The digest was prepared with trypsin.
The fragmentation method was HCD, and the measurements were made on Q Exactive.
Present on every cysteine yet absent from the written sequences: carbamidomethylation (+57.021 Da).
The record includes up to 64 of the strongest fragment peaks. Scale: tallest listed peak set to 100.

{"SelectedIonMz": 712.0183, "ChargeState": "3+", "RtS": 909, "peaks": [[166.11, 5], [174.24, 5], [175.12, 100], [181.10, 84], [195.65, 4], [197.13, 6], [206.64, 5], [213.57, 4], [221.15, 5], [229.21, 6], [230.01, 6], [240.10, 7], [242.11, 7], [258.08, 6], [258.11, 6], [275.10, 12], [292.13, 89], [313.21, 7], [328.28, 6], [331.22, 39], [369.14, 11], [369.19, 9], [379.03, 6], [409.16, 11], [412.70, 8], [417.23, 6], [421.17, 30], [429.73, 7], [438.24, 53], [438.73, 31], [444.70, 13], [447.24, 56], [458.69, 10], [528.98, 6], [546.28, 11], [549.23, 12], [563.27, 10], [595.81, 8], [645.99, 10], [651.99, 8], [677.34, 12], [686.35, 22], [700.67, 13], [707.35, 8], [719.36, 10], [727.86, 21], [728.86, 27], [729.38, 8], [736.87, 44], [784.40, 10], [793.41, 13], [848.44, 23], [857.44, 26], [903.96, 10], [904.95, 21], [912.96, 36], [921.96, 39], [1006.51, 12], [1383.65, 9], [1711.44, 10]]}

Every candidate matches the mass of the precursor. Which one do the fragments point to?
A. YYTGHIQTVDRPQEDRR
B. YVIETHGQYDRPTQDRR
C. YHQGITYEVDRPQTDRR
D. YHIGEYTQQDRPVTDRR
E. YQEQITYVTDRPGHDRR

The answer is E, YQEQITYVTDRPGHDRR.

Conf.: 99%
Fragment ions: 166.11: y2++, 175.12: y1+, 240.10: int(QE-H2O), 258.11: int(QE), 275.10: b2-NH3+, 292.13: b2+, 313.21: y2-H2O+, 331.22: y2+, 369.19: y6++, 421.17: b3+, 438.24: y7-H2O++, 438.73: y7-NH3++, 447.24: y7++, 546.28: y9-H2O++, 549.23: b4+, 563.27: int(PGHDR), 595.81: y10-H2O++, 677.34: y11-H2O++, 686.35: y11++, 727.86: y12-H2O++, 736.87: y12++, 784.40: y13-H2O++, 793.41: y13++, 848.44: y14-H2O++, 857.44: y14++, 912.96: y15-H2O++, 921.96: y15++